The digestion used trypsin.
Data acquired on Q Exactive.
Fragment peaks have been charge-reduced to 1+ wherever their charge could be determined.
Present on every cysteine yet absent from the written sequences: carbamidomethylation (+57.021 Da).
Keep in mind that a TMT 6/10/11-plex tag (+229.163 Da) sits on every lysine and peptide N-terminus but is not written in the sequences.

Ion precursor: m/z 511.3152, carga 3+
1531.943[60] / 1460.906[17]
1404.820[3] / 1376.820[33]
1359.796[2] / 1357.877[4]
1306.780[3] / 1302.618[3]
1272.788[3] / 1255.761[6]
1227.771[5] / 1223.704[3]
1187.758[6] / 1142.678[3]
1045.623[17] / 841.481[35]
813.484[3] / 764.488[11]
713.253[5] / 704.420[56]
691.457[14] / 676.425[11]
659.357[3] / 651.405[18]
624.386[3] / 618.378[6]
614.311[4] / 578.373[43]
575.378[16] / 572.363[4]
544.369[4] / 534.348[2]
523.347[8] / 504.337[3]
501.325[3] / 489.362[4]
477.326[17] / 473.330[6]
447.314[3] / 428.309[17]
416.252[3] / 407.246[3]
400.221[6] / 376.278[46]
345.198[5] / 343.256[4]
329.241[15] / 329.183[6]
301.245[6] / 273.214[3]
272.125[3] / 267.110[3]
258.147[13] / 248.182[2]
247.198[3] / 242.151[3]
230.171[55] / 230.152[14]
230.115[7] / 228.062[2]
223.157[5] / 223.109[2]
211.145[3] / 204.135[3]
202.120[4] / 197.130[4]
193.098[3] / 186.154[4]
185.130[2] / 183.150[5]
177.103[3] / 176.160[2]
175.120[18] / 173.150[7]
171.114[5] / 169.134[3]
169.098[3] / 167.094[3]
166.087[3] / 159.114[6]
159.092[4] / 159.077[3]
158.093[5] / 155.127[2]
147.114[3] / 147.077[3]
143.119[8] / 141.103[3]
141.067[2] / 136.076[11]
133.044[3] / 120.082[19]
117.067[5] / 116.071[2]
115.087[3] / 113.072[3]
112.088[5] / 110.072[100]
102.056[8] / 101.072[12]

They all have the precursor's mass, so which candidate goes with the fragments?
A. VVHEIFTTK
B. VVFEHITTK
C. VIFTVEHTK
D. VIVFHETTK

The answer is B.

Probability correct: 99%
Fragment matches: {"Imm-E": 102.056, "Imm-H": 110.072, "Imm-F": 120.082, "whole tag": 230.171, "a1": 301.245, "b1": 329.241, "y1": 376.278, "b2": 428.309, "y2": 477.326, "b3": 575.378, "y3": 578.373, "a4": 676.425, "y4": 691.457, "b4": 704.420, "a5": 813.484, "b5": 841.481}